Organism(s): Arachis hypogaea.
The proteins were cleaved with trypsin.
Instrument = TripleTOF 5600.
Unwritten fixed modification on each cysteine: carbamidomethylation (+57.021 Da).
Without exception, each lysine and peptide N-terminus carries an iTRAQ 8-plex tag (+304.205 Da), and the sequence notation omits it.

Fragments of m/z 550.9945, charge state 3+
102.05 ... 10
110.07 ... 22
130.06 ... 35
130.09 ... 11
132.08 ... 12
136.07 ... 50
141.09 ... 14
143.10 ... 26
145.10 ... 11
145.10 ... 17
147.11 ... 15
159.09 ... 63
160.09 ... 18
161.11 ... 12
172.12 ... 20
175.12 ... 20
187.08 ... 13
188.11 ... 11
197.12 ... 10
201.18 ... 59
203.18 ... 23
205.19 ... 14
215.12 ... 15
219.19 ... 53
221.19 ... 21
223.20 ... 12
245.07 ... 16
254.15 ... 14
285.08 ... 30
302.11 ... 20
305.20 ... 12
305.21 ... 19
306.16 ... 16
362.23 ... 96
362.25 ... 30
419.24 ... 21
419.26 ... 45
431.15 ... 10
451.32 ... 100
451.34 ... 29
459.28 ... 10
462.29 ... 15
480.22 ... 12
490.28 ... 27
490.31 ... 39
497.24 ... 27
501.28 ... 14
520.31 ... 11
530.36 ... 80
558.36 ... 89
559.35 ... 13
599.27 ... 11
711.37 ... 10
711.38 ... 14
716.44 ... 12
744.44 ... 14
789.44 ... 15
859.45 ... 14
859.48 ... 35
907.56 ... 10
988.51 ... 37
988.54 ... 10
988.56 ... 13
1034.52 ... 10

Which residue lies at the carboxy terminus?
Lysine, K.

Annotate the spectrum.
451.32 -> y1; 362.23 -> b1; 459.28 -> b2; 558.36 -> b3; 744.44 -> b4; 859.45 -> b5; 988.51 -> b6; 530.36 -> a3; 716.44 -> a4; 431.15 -> internal WDE; 159.09 -> W immonium; 305.21 -> tag ion

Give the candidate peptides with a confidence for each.
GPVWDEIVK
Assignment confidence: 99%

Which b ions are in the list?
b1, b2, b3, b4, b5 and b6.

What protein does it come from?
PRISE-like Rossmann-fold domain-containing protein (Ahy_A05g022481, A0A445D0U4), residues 352 to 360.

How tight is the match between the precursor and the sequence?
That is an error of +0.9 ppm, since the calculated m/z is 550.9940.

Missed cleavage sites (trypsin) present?
No missed sites.